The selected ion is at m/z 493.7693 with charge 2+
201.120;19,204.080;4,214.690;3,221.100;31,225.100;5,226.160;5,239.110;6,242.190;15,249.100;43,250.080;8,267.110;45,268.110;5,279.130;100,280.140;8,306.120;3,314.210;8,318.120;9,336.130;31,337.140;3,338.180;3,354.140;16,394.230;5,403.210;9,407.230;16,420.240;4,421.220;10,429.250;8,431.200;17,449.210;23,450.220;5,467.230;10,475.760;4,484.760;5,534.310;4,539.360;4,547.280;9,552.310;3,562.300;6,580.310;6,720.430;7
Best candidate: EHSLIKPY (confidence 0.99)
Chemical formula: C46H71N11O13 | Calculated monoisotopic mass: 985.5233 Da | Mass error: +0.8 ppm | Backbone bonds with an ion: 6 of 7 | Residues whose order the peaks leave open: P7-Y8
Annotated peaks: internal HS at 225.100; a2 at 239.110; b2-H2O at 249.100; b2 at 267.110; y2 at 279.130; internal SLI at 314.210; b3-H2O at 336.130; b3 at 354.140; b7-H2O++ at 394.230; y3 at 407.230; y7-H2O++ at 420.240; y7++ at 429.250; b4-H2O at 449.210; b4 at 467.230; prec-H2O++ at 484.760; b5-H2O at 562.300; b5 at 580.310; y6 at 720.430

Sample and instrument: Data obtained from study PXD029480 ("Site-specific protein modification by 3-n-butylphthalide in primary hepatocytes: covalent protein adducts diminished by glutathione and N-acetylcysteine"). Material from Rattus norvegicus was analysed. Peptides were generated by digestion with trypsin. Acquisition was done on Q Exactive HF-X.